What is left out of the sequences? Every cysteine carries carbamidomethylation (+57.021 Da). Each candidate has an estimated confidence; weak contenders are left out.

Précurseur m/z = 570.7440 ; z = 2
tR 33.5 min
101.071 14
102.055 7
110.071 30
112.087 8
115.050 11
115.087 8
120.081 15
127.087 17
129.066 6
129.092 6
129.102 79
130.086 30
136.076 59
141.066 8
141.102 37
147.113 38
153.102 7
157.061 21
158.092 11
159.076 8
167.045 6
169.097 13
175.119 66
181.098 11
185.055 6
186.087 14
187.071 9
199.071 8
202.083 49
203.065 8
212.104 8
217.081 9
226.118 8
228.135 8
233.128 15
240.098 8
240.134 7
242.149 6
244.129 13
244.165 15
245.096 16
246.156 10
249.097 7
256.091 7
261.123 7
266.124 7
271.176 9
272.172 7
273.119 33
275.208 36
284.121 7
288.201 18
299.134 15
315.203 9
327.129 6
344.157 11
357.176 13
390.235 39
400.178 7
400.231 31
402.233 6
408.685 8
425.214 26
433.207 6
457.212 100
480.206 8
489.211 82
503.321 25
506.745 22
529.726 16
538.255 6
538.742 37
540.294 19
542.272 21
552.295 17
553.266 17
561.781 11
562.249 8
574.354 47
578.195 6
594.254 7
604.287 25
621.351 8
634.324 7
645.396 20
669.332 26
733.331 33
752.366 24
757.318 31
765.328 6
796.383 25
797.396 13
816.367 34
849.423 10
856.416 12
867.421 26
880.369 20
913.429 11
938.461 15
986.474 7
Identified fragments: y1 +R = 175.119 | y2 +A = 246.156 | y4 +PG = 400.231 | y6 +GM[Oxidation] = 604.287 | y7 +E = 733.331 | y8 +M[Oxidation] = 880.369 | y9++ +P = 489.211 | b2 +YP = 261.123 | y1-NH3 = 158.092 | y7-CH4SO = 669.332 | y8-CH4SO = 816.367 | y9-CH4SO++ = 457.212 | y9-H2O++ = 480.206 | a2 = 233.128 | prec-CH4SO++ = 538.742 | imm. E = 102.055 | imm. R-NH3 = 112.087 | imm. Y = 136.076
Ranked matches: {"YPM[Oxidation]EGM[Oxidation]PGAR": "firm"}
Formula: C47H73N13O16S2
Error: -0.5 ppm
Matched intensity: 31%
Bond coverage: 7 of 9
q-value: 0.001
Organism: Mus musculus
Residues the ladder does not order: G5-M6, P7-G8

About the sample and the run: Sample: Mus musculus. Sample conditions: genotype: wild type; material: skeletal muscle; extract: integral membrane fraction (carbonate-extracted); time: adult. enzyme=trypsin.